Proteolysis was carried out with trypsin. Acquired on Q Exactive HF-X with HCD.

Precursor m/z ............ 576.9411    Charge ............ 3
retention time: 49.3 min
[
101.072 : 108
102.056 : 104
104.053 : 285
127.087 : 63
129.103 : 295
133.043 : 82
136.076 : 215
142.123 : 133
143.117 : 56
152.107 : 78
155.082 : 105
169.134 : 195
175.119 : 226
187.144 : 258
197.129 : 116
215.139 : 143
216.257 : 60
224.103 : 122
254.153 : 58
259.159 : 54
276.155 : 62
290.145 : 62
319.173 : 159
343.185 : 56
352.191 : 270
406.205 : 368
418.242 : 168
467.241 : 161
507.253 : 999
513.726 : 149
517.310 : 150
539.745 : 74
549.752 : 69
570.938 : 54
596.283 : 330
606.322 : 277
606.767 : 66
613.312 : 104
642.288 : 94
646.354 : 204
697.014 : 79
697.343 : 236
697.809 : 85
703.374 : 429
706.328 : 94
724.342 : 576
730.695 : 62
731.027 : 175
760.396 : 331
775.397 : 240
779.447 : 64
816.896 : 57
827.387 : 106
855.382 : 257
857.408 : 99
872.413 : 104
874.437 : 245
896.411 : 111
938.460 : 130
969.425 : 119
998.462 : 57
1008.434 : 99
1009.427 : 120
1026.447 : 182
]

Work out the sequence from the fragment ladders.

In neutral form, the 3+ precursor at m/z 576.9411 has a mass of 1727.801 Da.

From a start of water plus a proton (19.018), the y ions read from the C-terminal end:
y1 175.119: +156.101 = R
y3 319.173: +144.054 = tentatively G + S, order unknown
y4 406.205: +87.032 = S
y5 507.253: +101.048 = T
y6 606.322: +99.069 = V
y7 703.374: +97.052 = P
y8 760.396: +57.022 = G
y9 874.437: +114.041 = N
Taking the last y ion from MH+ leaves 854.37 = a gap of unknown composition

b series, N-terminal end first, starting from the mass of a proton (1.007):
b 467.241: +466.234 = a gap of unknown composition
b 596.283: +129.042 = E
b 724.342: +128.059 = Q
b 855.382: +131.040 = M
b 969.425: +114.043 = N
b 1026.447: +57.022 = G

So far the sequence reads [466.234]EQMNGPVTS[144.054]R, with masses in place of the unread parts.

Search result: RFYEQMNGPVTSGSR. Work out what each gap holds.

RFY weighs 466.233, for the gap of 466.234.
GS weighs 144.053, for the gap of 144.054.
The whole peptide comes to 1727.805 Da, against 1727.801 measured.

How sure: very high, 99%
Explained peaks:
y5: 507.253
b5: 724.342
y7: 703.374
y4: 406.205
y8: 760.396
b4: 596.283
imm. M: 104.053
y6: 606.322
y7^2: 352.191
b6: 855.382
y9: 874.437
y1: 175.119
imm. Y: 136.076
internal-PV-CO: 169.134
b8: 1026.447
b3: 467.241
y3: 319.173
b8^2: 513.726
b8-NH3: 1009.427
b7: 969.425
internal-PV: 197.129
imm. Q: 101.072
a6: 827.387
internal-GP: 155.082
imm. E: 102.056
y9-NH3: 857.408
b8-H2O: 1008.434
b5-H2O: 706.328
internal-GP-CO: 127.087
y7-H2O^2: 343.185
parent-H2O^3: 570.938